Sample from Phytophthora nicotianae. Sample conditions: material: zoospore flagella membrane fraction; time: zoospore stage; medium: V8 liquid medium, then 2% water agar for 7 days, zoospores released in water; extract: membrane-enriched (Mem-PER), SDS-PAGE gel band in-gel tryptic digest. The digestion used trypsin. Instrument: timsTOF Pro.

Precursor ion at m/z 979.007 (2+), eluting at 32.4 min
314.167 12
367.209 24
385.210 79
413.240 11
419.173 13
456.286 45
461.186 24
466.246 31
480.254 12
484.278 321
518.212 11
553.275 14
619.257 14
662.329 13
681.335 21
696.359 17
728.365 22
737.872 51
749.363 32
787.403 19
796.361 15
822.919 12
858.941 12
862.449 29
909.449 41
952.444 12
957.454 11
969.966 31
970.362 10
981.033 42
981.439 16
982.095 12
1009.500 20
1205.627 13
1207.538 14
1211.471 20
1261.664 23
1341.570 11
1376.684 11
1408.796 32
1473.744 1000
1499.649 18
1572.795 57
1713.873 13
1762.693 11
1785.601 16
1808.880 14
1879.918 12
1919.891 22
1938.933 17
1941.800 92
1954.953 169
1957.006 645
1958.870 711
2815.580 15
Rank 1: ELAAVPN[Deamidated]GPVVIDNSSAFR, 0.95
Modifications: deamidation on N7
Molecular formula: C86H137N23O29
Calculated monoisotopic mass: 1955.9953 Da
Matched intensity: 58%
Bond coverage: 9 of 18
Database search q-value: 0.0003
Precursor neutral mass: 1955.999 Da
Labelled peaks: {"480.254": "y4", "681.335": "y6", "796.361": "y7", "909.449": "y8", "1261.664": "y12", "1376.684": "y13", "1473.744": "y14", "1572.795": "y15", "314.167": "b3", "385.210": "b4", "484.278": "b5", "696.359": "b7", "728.365": "y14-H2O 2+", "456.286": "a5", "1957.006": "parent"}